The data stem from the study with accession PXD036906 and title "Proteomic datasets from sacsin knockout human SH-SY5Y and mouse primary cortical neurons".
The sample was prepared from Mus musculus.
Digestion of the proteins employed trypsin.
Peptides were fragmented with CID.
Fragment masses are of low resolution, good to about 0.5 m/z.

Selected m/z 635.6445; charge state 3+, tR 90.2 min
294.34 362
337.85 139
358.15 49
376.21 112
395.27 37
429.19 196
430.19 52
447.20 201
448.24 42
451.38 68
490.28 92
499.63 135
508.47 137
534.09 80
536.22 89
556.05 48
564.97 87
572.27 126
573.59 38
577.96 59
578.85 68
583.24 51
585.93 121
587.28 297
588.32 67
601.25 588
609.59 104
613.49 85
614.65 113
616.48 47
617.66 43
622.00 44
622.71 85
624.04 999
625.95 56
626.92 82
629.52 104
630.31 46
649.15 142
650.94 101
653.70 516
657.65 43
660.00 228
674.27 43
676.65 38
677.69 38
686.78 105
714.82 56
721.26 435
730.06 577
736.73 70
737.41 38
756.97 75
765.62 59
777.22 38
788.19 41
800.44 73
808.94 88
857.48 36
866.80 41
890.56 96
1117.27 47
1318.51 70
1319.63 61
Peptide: [Acetyl]-MDSASQDINLNSPNK[TMT6plex] (confidence 99%)
Chemical formula: C75[13C]4H130N21[15N]O30S
Precursor error: -1.7 ppm
Share of listed intensity explained: 45%
Backbone bonds with an ion: 10 of 14
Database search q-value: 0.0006
Peak assignments: y2 +NK[TMT6plex] = 490.28, y3 +P = 587.28, y3^2+ = 294.34, y4 +S = 674.27, y4^2+ = 337.85, y6^2+ +LN = 451.38, y7^2+ +N = 508.47, y8^2+ +I = 564.97, y9^2+ +D = 622.71, y10^2+ +Q = 686.78, y11^2+ +S = 730.06, y13^2+ +SA = 808.94, b4 = 447.20, b5 +S = 534.09, b7 +QD = 777.22, b8 +I = 890.56, b11^2+ +NLN = 616.48, b12 +S = 1318.51, b12^2+ = 660.00, y9-H2O^2+ = 613.49, y14-H2O^2+ = 857.48, b4-H2O = 429.19, b12-H2O^2+ = 650.94, y1 or b3 = 376.21, y7-H2O^2+ or y7-NH3^2+ = 499.63, b4-H2O isotope = 430.19, b4 isotope = 448.24, y3 isotope = 588.32, b12 isotope = 1319.63